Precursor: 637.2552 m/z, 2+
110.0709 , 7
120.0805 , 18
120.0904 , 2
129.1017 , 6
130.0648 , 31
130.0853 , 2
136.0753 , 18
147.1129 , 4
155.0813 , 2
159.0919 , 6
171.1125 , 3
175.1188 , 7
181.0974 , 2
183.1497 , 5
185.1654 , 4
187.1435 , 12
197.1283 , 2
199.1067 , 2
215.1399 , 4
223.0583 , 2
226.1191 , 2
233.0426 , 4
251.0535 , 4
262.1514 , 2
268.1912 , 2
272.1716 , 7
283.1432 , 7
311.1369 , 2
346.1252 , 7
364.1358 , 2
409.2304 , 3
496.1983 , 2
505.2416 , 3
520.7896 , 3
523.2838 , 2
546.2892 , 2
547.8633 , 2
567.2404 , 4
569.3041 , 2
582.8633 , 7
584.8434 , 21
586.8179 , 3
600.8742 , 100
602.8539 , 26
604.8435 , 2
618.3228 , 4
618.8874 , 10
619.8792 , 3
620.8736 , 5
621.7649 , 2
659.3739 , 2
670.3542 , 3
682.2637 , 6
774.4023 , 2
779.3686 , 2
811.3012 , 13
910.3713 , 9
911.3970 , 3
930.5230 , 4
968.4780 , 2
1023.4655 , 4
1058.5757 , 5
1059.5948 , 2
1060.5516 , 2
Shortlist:
1) C[+45.9877]TLVEDAC[+45.9877]ATR, 90%
Molecular formula: C48H84N14O18S4
Calculated monoisotopic mass: 1272.4971 Da
Precursor mass error: -1.0 ppm
Intensity explained: 14%
Bond coverage: 7 of 10
Neutral mass: 1272.496 Da
Fragment annotation: y1 175.1188 | a2 223.0583 | b2-H2O 233.0426 | b2 251.0535 | b3-H2O 346.1252 | b3 364.1358 | y4 496.1983 | y5 567.2404 | y6 682.2637 | y7 811.3012 | y8 910.3713 | y9 1023.4655

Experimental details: Enzyme: trypsin. Fragmentation: HCD; instrument: Orbitrap Exploris 480.